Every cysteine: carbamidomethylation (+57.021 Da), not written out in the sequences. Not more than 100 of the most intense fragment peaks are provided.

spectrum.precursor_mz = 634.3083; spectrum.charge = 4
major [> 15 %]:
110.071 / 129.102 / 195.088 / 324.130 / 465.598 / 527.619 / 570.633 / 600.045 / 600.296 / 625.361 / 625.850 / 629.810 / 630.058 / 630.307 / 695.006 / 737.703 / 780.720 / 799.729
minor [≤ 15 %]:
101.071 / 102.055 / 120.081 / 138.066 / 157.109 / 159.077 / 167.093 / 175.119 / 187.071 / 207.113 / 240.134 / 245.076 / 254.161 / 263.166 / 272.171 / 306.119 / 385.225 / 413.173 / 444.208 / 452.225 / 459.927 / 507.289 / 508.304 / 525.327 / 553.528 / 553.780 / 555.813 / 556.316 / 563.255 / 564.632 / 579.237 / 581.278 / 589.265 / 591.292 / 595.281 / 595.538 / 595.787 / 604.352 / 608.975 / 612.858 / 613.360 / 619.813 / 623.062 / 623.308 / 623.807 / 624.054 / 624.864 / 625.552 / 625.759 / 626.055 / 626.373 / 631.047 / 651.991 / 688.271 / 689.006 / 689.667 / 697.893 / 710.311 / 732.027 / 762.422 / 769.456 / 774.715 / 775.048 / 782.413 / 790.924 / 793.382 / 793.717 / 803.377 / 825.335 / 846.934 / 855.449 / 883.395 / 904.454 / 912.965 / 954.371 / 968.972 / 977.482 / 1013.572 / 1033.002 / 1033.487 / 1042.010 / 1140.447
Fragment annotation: [(110.071, "imm. H"), (630.307, "p-17^4+i"), (630.058, "p-17^4"), (799.729, "y20^3"), (195.088, "b2"), (600.296, "y20^4+i"), (570.633, "y14^3"), (629.810, "p-18^4"), (737.703, "y18^3"), (600.045, "y20^4"), (625.361, "y10-17^2"), (695.006, "y17^3"), (527.619, "y13^3"), (780.720, "y19^3"), (465.598, "y11^3"), (324.130, "b3"), (825.335, "b7"), (651.991, "y16^3"), (306.119, "b3-18"), (1042.010, "y17^2"), (790.924, "y13^2"), (883.395, "b15^2"), (855.449, "y14^2"), (102.055, "imm. E"), (608.975, "y15^3"), (977.482, "y16^2"), (525.327, "y4"), (1033.487, "y17-17^2"), (254.161, "y2-18"), (912.965, "y15^2"), (452.225, "b4"), (167.093, "a2"), (553.780, "y18^4+i"), (954.371, "b8"), (782.413, "y13-17^2"), (1013.572, "y8"), (563.255, "b5-18"), (508.304, "y4-17"), (589.265, "b15^3"), (1140.447, "b10"), (507.289, "y8^2"), (263.166, "y4^2"), (413.173, "b7^2"), (697.893, "y11^2"), (846.934, "y14-17^2"), (553.528, "y18^4"), (968.972, "y16-17^2"), (175.119, "y1"), (272.171, "y2"), (120.081, "imm. F"), (101.071, "imm. Q"), (710.311, "b6"), (904.454, "y15-17^2"), (245.076, "internal ED"), (385.225, "y6^2"), (187.071, "internal GE"), (444.208, "internal GEKE"), (1033.002, "y17-18^2"), (157.109, "y1-18"), (625.759, "b11-18^2"), (159.077, "internal GE-28"), (762.422, "y12^2"), (769.456, "y6")]
Possible identities:
- HGEKEEDEGEQPRPFPFPRPR (confidence 99%)
Theoretical neutral mass: 2533.2098 Da
Error: -2.3 ppm
Bond coverage: 15 of 20
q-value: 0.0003
Observed mass: 2533.204 Da
Cleavage: one end was not made by the enzyme
Order taken from the database: Q11-R13, P14-F15, P16-F17, P18-R19

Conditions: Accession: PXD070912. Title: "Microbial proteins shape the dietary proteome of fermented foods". Bead-beating lysis in 5% SDS, S-Trap digestion with trypsin, 1 µg peptides on 75 cm PepMap C18 nanoLC, 140 min gradient, Orbitrap Exploris 480 DDA top-15. Conditions of this sample: material: tempeh; extract: SDS lysate, S-Trap tryptic peptides. The proteins were cleaved with trypsin. Fragmentation by HCD; spectra measured on Orbitrap Exploris 480.